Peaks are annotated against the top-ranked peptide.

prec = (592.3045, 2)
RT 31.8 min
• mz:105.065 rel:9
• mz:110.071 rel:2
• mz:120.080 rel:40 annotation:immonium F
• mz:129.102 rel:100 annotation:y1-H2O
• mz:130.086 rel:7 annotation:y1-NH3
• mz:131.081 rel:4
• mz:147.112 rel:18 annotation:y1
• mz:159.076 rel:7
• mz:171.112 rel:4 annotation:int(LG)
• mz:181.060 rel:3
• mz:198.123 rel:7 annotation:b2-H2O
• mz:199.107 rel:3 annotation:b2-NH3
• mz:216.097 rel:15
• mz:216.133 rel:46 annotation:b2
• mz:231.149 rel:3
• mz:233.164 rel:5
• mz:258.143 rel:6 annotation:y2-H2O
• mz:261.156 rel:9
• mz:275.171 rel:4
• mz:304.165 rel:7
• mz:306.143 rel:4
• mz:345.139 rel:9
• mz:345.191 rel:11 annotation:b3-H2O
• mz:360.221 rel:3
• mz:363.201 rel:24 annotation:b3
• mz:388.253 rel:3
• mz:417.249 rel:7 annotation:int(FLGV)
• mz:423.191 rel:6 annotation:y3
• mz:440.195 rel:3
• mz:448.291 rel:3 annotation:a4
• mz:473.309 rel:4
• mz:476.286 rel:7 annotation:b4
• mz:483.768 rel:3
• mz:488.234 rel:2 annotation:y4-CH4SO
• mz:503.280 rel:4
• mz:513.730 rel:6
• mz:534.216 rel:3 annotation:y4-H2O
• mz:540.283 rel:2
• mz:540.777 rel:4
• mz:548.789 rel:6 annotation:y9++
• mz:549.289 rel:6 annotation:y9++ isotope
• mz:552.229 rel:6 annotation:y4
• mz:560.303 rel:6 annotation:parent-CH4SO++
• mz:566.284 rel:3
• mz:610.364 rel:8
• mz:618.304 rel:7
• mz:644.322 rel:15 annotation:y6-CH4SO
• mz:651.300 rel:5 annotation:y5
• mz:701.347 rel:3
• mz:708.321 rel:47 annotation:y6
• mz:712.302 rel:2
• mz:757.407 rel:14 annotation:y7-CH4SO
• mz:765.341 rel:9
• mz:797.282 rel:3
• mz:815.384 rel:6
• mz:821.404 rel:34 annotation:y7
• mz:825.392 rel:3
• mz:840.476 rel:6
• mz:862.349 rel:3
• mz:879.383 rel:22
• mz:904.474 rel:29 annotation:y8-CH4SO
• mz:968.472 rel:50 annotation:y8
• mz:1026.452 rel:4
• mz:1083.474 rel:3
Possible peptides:
* SKFLGVEM[Oxidation]EK	99%
PTMs: oxidation on M8
Elemental formula: C52H86N12O17S
Theoretical neutral mass: 1182.5955 Da
Intensity explained: 73%
Bond coverage: 8 of 9
Protein match: Ras GTPase-activating-like protein IQGAP2 (IQGAP2, Q13576)
Location: 1523-1532
Species: Homo sapiens

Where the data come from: The analysed material came from Homo sapiens. The proteins had been digested by trypsin. Which fragmentation method? HCD.